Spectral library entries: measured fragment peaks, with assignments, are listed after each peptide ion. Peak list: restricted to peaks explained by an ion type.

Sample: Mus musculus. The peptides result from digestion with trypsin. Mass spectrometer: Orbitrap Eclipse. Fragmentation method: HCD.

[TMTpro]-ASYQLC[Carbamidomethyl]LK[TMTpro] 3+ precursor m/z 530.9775
136.0757 37 immonium Y
246.1269 13 internal LC[Carbamidomethyl]-CO
274.1217 5 internal LC[Carbamidomethyl]
292.1298 4 internal YQ
305.2142 10 cleaved tag
376.2512 14 b1
445.2732 21 b2-H2O
451.3201 100 y1
463.2837 55 b2
564.4041 66 y2
598.3522 9 a3
608.3368 9 y7^2+
626.3469 51 b3
724.4349 41 y3
726.4106 9 a4
754.4059 84 b4
837.5200 12 y4
867.4899 24 b5
Match probability: 99%

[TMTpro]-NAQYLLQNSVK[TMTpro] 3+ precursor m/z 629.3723
136.0759 44 immonium Y
242.1500 6 internal LQ
305.2148 11 cleaved tag
419.2579 14 b1
451.3205 94 y1
490.2950 15 b2
550.3892 30 y2
590.3589 7 a3
618.3536 95 b3
637.4211 23 y3
751.4644 25 y4
753.4223 12 a4
781.4172 100 b4
862.4971 13 y5-NH3
866.5060 6 a5
879.5222 8 y5
894.5015 59 b5
1007.5856 17 b6
Match probability: 99%

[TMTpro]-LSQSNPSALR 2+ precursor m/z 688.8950
175.1192 78 y1
305.2148 39 cleaved tag
390.3042 25 a1
418.2990 62 b1
505.3311 17 b2
526.2988 35 y5-NH3
543.3256 51 y5
633.3895 25 b3
640.3416 22 y6-NH3
657.3691 16 y6
679.8901 28 prec-H2O^2+
720.4216 29 b4
744.4006 21 y7
834.4644 92 b5
872.4581 24 y8
959.4905 100 y9
1018.5499 15 b7
1089.5857 22 b8
Match probability: 99%

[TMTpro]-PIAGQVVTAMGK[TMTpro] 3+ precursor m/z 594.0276
183.1129 5 internal VT-H2O
186.0874 11 internal GQ
201.1234 3 internal VT
257.1246 7 internal AGQ
305.2149 5 cleaved tag
320.1950 2 y3^2+
451.3203 16 y1
487.3568 4 a2
508.3418 65 y2
515.3516 35 b2
586.3888 38 b3
639.3824 38 y3
643.4103 15 b4
710.4197 16 y4
743.4744 8 a5
771.4688 100 b5
811.4674 24 y5
842.5421 4 a6
853.5110 2 b6-NH3
870.5372 31 b6
910.5352 6 y6
969.6052 6 b7
1052.6431 2 b8-H2O
Match probability: 99%

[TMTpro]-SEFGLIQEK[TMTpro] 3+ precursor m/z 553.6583
120.0807 10 immonium F
226.1633 3 y1^2+
242.1497 6 internal IQ
305.2144 10 cleaved tag
345.7087 16 y3-H2O^2+
392.2464 6 b1
451.3199 66 y1
521.2889 22 b2
562.3518 8 y2-H2O
580.3625 44 y2
640.3631 4 a3
668.3571 13 b3
690.4099 6 y3-H2O
691.3953 23 y3-NH3
708.4214 35 y3
725.3789 100 b4
810.4683 24 a5
821.5054 5 y4
838.4629 70 b5
951.5461 10 b6
Match probability: 99%